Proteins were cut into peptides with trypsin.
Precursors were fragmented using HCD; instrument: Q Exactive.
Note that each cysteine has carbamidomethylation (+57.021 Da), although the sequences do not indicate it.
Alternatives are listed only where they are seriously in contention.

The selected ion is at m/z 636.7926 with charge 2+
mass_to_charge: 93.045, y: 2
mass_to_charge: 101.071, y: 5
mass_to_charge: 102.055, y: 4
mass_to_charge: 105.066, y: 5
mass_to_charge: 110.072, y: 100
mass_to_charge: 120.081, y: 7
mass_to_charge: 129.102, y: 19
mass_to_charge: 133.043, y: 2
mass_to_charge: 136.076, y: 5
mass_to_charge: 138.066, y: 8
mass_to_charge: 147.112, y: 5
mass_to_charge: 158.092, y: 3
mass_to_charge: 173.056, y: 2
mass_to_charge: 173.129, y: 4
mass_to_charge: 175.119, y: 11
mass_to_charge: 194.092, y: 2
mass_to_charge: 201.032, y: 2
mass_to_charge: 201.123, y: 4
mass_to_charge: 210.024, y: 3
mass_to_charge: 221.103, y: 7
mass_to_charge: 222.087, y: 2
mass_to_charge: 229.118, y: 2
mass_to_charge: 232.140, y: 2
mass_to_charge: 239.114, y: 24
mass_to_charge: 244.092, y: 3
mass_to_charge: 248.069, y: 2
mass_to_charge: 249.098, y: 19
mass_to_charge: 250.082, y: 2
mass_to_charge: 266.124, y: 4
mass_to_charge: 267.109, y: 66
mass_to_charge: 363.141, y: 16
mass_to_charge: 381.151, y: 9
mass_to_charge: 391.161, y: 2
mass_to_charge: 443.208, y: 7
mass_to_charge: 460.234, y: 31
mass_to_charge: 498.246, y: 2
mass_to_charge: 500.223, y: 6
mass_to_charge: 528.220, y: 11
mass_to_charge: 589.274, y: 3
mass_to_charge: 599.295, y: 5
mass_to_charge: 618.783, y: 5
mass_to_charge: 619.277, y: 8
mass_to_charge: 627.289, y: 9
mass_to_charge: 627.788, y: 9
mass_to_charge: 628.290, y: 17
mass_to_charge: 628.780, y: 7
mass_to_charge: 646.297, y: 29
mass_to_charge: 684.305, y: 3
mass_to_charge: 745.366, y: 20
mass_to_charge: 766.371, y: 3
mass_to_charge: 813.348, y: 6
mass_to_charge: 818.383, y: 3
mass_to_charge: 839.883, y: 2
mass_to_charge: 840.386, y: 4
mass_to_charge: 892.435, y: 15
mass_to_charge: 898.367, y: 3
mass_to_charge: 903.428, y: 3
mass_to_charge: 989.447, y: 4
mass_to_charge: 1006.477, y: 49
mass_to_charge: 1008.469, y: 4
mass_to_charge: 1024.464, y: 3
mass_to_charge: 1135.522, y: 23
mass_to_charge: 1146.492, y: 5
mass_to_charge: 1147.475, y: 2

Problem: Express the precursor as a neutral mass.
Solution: 1271.571 Da, the result of (m/z minus 1.00728) times 2.

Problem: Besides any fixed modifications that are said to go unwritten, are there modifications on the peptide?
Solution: No modification to report.

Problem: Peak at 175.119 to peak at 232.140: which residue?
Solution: A residue mass of 57.021, that of glycine (G), matches the observed gap of 57.021.

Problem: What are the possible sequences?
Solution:
#1 HENFVGEPMGR, 0.99

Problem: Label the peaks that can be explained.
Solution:
- 102.055: imm. E
- 110.072: imm. H
- 120.081: imm. F
- 158.092: y1-NH3
- 175.119: y1
- 232.140: y2
- 239.114: a2
- 244.092: internal EN
- 249.098: b2-H2O
- 267.109: b2
- 363.141: b3-H2O
- 381.151: b3
- 391.161: internal ENF
- 443.208: y4-NH3
- 460.234: y4
- 500.223: a4
- 528.220: b4
- 589.274: y5
- 599.295: a5
- 627.289: b5
- 627.788: precursor-H2O++
- 646.297: y6
- 684.305: b6
- 745.366: y7
- 813.348: b7
- 892.435: y8
- 989.447: y9-NH3
- 1006.477: y9
- 1135.522: y10

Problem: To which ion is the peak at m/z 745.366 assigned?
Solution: The ion at m/z 745.366 is y7, corresponding to the last 7 residues (VGEPMGR), charge 1+.

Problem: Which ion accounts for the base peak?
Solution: Assignment for m/z 110.072: imm. H, i.e. the immonium ion of histidine.

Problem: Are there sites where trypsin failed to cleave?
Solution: None were missed.

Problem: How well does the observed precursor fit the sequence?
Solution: We calculate m/z 636.7931, so the error is -0.8 ppm.